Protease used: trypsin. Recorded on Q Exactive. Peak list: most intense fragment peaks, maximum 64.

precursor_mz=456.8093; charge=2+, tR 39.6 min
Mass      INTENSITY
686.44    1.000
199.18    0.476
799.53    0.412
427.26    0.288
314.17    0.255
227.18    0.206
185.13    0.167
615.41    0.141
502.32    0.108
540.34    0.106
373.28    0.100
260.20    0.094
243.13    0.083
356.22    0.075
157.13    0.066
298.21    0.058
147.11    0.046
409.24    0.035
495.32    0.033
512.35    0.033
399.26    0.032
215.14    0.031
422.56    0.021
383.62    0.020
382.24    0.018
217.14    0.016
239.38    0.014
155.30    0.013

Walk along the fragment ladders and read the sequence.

Since the precursor at m/z 456.8093 has charge 2+, its neutral mass is 911.604 Da.

Starting from water plus a proton (19.018), the y series reads from the C-terminus:
y1 147.11: +128.09 = K
y2 260.20: +113.09 = L/I
y3 373.28: +113.08 = L/I
y4 502.32: +129.04 = E
y5 615.41: +113.09 = L/I
y6 686.44: +71.03 = A
y7 799.53: +113.09 = L/I
Step from the last y ion to MH+: 113.08 = L/I

Beginning at a proton (1.007), read the b ions from the N-terminus:
b2 227.18: +226.17 = a gap consistent with L/I + L/I
b3 298.21: +71.03 = A
b5 540.34: +242.13 = tentatively E + L/I, or K + N, order unknown
Final b -> MH+ less water: 354.26 = a gap that this step does not resolve

So the match is ILALELLK, and its mass works out to 911.606 Da. The steps do not tell L from I, so the letters chosen there are not shown by the ladders.

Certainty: confident, 99%
Peak assignments: 147.11 y1+ +K; 260.20 y2+ +L; 373.28 y3+ +L; 502.32 y4+ +E; 615.41 y5+ +L; 686.44 y6+ +A; 799.53 y7+ +L; 227.18 b2+ +IL; 298.21 b3+ +A; 540.34 b5+ +LE; 199.18 a2+; 512.35 a5+; 157.13 internal LA-CO; 185.13 internal LA; 215.14 internal LE-CO; 243.13 internal LE; 314.17 internal ALE; 356.22 internal LEL; 427.26 internal LALE